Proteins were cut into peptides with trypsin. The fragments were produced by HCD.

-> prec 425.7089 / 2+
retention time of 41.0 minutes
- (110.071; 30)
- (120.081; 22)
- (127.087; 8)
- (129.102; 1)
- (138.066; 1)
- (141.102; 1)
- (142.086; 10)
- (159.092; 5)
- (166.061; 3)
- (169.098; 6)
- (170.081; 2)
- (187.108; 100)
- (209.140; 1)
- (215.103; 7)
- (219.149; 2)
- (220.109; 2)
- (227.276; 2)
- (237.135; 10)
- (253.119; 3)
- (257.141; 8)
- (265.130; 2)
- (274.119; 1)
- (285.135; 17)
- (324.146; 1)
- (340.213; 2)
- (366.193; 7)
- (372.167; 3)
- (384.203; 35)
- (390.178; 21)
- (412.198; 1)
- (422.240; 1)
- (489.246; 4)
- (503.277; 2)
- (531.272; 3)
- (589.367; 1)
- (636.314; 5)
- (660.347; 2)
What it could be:
1. DVFVHFS (95%)
Modified residues: none
Monoisotopic mass: 849.4021 Da
Explained intensity: 81%
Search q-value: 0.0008
Observed mass: 849.403 Da
Peptide ends: one end was not made by the enzyme
Annotated peaks:
110.07  imm(H)
120.08  imm(F)
187.11  a2
209.14  VH-28 internal
215.10  b2
237.14  VH internal
253.12  y2
257.14  HF-28 internal
285.14  HF internal
372.17  y3-18
384.20  FVH internal
390.18  y3
489.25  y4
531.27  FVHF internal
636.31  y5